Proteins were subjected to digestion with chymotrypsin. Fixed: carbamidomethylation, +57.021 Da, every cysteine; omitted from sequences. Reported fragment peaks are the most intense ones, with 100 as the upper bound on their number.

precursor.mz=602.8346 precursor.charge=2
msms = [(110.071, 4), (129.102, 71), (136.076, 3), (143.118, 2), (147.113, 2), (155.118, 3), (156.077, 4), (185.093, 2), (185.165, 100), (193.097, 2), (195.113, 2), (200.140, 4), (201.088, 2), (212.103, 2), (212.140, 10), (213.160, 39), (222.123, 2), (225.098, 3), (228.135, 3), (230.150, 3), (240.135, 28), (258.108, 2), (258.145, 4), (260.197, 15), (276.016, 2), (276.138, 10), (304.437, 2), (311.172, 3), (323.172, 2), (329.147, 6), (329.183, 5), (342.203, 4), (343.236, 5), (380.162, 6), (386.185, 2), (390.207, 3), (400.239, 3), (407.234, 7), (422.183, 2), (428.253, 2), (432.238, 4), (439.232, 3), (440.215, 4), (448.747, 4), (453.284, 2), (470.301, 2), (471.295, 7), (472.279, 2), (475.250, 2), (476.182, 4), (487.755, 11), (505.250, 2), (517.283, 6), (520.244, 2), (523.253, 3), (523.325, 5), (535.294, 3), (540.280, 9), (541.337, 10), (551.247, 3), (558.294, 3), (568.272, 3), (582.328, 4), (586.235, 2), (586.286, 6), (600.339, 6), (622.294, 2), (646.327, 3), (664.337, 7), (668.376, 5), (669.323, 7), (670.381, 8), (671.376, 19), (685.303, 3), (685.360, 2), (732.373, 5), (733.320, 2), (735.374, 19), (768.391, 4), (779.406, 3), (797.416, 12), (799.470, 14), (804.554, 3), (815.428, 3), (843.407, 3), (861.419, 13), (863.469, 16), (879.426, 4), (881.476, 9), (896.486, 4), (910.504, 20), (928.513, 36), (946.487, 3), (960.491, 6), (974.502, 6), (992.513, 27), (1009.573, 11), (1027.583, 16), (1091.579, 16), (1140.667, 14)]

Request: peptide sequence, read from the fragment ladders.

Neutral precursor mass: 1203.655 Da, from m/z 602.8346 at charge 2+.

y series (read from the C-terminus; start 19.018, water plus a proton):
y2 260.197: +241.179 = a gap that could be K + L/I
y3 407.234: +147.037 = M(+15.99)
y4 535.294: +128.060 = Q
y5 664.337: +129.043 = E
y6 735.374: +71.037 = A
y7 863.469: +128.095 = K
y8 992.513: +129.044 = E
y9 1091.579: +99.066 = V
Mass difference, last y ion to MH+: 113.08 = L/I

Here is the b series, read from the N-terminus and starting from a proton (1.007):
b2 213.160: +212.153 = a gap that could be L/I + V
b3 342.203: +129.043 = E
b4 470.301: +128.098 = K
b5 541.337: +71.036 = A
b6 670.381: +129.044 = E

Combined: LVEKAEQM(+15.99)[241.179]. These steps give only the mass of each gap. Read L as L or I.

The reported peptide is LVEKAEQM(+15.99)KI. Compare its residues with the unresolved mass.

KI accounts for the 241.179 gap (calc. 241.179).
Its calculated mass is 1203.653 Da, and the precursor gives 1203.655.

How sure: very high
Peak annotations: y(2) = 260.20; y(3) = 407.23; y(4) = 535.29; y(5) = 664.34; y(6) = 735.37; y(7) = 863.47; y(7)²⁺ = 432.24; y(8) = 992.51; y(9) = 1091.58; b(2) = 213.16; b(3) = 342.20; b(4) = 470.30; b(5) = 541.34; b(6) = 670.38; y(3)-CH4SO = 343.24; y(3)-NH3 = 390.21; y(4)-CH4SO = 471.30; y(4)-H2O = 517.28; y(5)-CH4SO = 600.34; y(5)-H2O = 646.33; y(6)-CH4SO = 671.38; y(7)-CH4SO = 799.47; y(7)-CH4SO²⁺ = 400.24; y(8)-CH4SO = 928.51; y(8)-H2O = 974.50; y(8)-H2O²⁺ = 487.76; y(9)-CH4SO = 1027.58; b(5)-H2O = 523.33; b(8)-CH4SO = 881.48; b(9)-CH4SO = 1009.57; a(2) = 185.17; int. EKA-H2O = 311.17; int. AEQ = 329.15; int. EKA = 329.18; int. VEKA = 428.25; int. AEQM(+15.99) = 476.18